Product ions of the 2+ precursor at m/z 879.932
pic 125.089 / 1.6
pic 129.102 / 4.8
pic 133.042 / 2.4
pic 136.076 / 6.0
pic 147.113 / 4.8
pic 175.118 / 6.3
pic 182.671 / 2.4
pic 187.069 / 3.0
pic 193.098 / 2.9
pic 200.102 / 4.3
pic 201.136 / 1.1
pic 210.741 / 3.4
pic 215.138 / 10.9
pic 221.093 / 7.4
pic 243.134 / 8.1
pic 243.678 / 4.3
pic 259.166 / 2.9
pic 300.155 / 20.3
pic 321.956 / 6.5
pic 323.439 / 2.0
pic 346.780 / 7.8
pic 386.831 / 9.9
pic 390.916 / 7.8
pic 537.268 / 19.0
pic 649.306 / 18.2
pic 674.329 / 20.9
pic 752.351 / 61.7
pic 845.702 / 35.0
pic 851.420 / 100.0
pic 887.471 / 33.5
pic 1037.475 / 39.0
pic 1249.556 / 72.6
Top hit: IEGYSGSTLVSQQFDK [strong, 90%]
Molecular formula: C77H119N19O28; Calculated mass: 1757.8472 Da; Matched intensity: 47%; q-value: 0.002; Organism: Chlamydomonas reinhardtii
Peak labels:
pic 125.089 / 1.6 "?"
pic 129.102 / 4.8 "y1-H2O"
pic 133.042 / 2.4 "?"
pic 136.076 / 6.0 "immonium Y"
pic 147.113 / 4.8 "y1"
pic 175.118 / 6.3 "?"
pic 182.671 / 2.4 "?"
pic 187.069 / 3.0 "int EG"
pic 193.098 / 2.9 "int GY-CO"
pic 200.102 / 4.3 "?"
pic 201.136 / 1.1 "?"
pic 210.741 / 3.4 "?"
pic 215.138 / 10.9 "a2"
pic 221.093 / 7.4 "int GY"
pic 243.134 / 8.1 "b2"
pic 243.678 / 4.3 "?"
pic 259.166 / 2.9 "?"
pic 300.155 / 20.3 "b3"
pic 321.956 / 6.5 "?"
pic 323.439 / 2.0 "?"
pic 346.780 / 7.8 "?"
pic 386.831 / 9.9 "?"
pic 390.916 / 7.8 "?"
pic 537.268 / 19.0 "y4"
pic 649.306 / 18.2 "?"
pic 674.329 / 20.9 "?"
pic 752.351 / 61.7 "y6"
pic 845.702 / 35.0 "?"
pic 851.420 / 100.0 "y7"
pic 887.471 / 33.5 "?"
pic 1037.475 / 39.0 "?"
pic 1249.556 / 72.6 "?"

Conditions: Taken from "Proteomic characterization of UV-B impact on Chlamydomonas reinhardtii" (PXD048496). The sample was sourced from Chlamydomonas reinhardtii. The sample: material: cells, membrane-enriched pellet; treatment: control (UV-B blocked); time: 16 h; medium: High Salt Medium. Digestion: trypsin. Which instrument? Q Exactive HF.